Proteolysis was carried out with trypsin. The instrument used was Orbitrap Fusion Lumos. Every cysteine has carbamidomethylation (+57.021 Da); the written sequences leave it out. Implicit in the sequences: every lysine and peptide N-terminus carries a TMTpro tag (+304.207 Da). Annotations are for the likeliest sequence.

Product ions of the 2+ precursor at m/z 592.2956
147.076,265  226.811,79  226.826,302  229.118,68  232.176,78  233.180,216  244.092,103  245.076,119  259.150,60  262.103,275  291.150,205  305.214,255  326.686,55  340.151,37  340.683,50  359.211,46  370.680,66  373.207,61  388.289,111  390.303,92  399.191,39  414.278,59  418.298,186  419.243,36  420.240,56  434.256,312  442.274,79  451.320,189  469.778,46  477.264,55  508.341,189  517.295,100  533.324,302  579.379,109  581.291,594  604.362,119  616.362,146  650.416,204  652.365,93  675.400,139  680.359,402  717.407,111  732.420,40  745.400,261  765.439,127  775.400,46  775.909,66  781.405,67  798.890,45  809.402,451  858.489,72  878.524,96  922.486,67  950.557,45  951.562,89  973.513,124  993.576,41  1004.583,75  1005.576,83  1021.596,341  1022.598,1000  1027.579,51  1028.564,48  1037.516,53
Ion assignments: y1 (147.08) | y2-H2O (244.09) | y2-NH3 (245.08) | y2 (262.10) | intact tag (305.21) | b1 (434.26) | b2-CH4SO (517.30) | b2 (581.29) | b3-CH4SO (616.36) | a3 (652.37) | b3 (680.36) | b4-CH4SO (745.40) | a4 (781.41) | b4 (809.40) | b5-CH4SO (858.49) | b5 (922.49) | b6-CH4SO (973.51) | b6 (1037.52)
Proposed peptide: EM(+15.99)VELDQ
Probability: 99%
PTMs: oxidation on M2
Molecular formula: C43[13C]7H83N9[15N]2O19S
Calculated monoisotopic mass: 1182.5763 Da
Precursor error: +0.3 ppm
Intensity explained: 40%
Bond coverage: 6 of 6
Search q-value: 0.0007
Neutral mass: 1182.577 Da
Residues whose order the peaks leave open: none